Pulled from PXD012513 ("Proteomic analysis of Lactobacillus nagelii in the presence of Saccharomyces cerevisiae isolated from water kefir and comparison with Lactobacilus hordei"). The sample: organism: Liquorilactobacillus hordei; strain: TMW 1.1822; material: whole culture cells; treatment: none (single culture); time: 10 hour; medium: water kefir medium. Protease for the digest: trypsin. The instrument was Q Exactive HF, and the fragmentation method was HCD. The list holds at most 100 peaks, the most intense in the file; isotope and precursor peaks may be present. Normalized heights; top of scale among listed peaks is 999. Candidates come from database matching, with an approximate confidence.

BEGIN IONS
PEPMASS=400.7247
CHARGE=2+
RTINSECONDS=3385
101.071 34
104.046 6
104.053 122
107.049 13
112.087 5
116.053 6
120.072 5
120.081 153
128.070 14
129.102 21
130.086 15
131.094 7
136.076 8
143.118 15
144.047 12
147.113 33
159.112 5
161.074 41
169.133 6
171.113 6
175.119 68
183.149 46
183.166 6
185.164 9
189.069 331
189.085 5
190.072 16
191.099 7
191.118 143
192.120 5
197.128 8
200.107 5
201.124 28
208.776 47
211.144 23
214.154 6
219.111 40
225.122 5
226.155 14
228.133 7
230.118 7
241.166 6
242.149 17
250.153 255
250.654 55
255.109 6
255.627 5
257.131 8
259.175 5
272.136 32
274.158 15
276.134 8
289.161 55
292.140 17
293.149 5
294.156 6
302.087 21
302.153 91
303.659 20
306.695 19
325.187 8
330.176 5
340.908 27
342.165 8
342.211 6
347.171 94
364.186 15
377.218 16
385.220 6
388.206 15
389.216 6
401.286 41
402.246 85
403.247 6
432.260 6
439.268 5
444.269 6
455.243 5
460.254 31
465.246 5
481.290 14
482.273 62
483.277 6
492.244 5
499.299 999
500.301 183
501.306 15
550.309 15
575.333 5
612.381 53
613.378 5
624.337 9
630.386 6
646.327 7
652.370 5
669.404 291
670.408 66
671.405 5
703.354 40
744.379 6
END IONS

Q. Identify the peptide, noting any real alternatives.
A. MGLPINR (99%)

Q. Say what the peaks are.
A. 104.05 (immonium M), 112.09 (immonium R-NH3), 143.12 (int. GL-CO), 161.07 (a2), 171.11 (int. GL), 175.12 (y1), 183.15 (int. LP-CO), 189.07 (b2), 190.07 (b2 isotope), 211.14 (int. LP), 228.13 (int. IN), 250.15 (y4^2+), 250.65 (y4^2+ isotope), 272.14 (y2-NH3), 274.16 (a3), 289.16 (y2), 302.15 (b3), 306.70 (y5^2+), 325.19 (int. PIN), 385.22 (y3-NH3), 481.29 (y4-H2O), 482.27 (y4-NH3), 483.28 (y4-NH3 isotope), 499.30 (y4), 500.30 (y4 isotope), 501.31 (y4 2nd isotope), 612.38 (y5), 669.40 (y6), 670.41 (y6 isotope), 671.41 (y6 2nd isotope)

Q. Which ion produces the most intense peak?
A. The peak at m/z 499.299 is y4: the last 4 residues (PINR), charge 1+.